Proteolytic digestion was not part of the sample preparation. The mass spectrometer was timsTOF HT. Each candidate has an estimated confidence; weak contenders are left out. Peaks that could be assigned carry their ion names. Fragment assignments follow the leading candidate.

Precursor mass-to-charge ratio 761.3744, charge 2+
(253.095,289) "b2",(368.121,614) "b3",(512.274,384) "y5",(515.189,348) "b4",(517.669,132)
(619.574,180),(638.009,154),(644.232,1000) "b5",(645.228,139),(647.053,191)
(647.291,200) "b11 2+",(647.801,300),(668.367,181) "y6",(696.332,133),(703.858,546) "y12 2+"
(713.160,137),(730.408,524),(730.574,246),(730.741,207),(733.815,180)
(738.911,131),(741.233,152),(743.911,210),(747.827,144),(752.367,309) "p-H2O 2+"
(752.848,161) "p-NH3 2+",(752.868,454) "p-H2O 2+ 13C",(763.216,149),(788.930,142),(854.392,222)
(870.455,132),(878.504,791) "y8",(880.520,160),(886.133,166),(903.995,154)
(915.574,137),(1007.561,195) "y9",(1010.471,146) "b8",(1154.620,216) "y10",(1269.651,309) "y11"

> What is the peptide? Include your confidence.
DHDFEPLRPGEPI (99%)

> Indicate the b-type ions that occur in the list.
b2, b3, b4, b5, b8 and b11.

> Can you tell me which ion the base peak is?
m/z 644.232 is identified as b5, representing the first 5 residues (DHDFE), charge 1+.

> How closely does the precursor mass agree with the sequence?
By calculation the m/z is 761.3703, which means an error of +5.4 ppm.